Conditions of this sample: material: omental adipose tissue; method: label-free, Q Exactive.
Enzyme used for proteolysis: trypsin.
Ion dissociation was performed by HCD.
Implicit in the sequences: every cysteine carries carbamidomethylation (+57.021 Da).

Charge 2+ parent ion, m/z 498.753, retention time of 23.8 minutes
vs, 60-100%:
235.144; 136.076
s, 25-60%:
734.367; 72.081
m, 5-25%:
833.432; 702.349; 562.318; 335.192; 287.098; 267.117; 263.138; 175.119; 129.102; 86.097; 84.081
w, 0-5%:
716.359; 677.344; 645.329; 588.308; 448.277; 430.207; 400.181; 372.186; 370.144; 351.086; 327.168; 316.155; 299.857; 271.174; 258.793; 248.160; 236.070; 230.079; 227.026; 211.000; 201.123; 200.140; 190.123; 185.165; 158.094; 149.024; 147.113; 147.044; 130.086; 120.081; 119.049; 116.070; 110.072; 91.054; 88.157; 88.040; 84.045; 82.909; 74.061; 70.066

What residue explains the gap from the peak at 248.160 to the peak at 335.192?
Observed difference: 87.032. Matching residue: serine (S). Residue mass: 87.032.

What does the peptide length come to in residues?
Residues: 9.

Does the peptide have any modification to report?
Yes - deamidation on N4.

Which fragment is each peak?
- 147.113: y1
- 248.160: y2
- 335.192: y3
- 448.277: y4
- 562.318: y5
- 677.344: y6
- 734.367: y7
- 833.432: y8
- 263.138: b2
- 129.102: y1-H2O
- 130.086: y1-NH3
- 716.359: y7-H2O
- 235.144: a2
- 201.123: internal IS
- 230.079: internal N(deam)N
- 287.098: internal GN(deam)N
- 400.181: internal GN(deam)NI
- 72.081: Imm-V
- 74.061: Imm-T
- 84.081: Imm-K-NH3
- 86.097: Imm-L/I
- 136.076: Imm-Y

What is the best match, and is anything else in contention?
YVGN(deam)NISTK
Posterior probability: 98%

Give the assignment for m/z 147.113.
It is y1 at m/z 147.113: the last residue (K), charge 1+.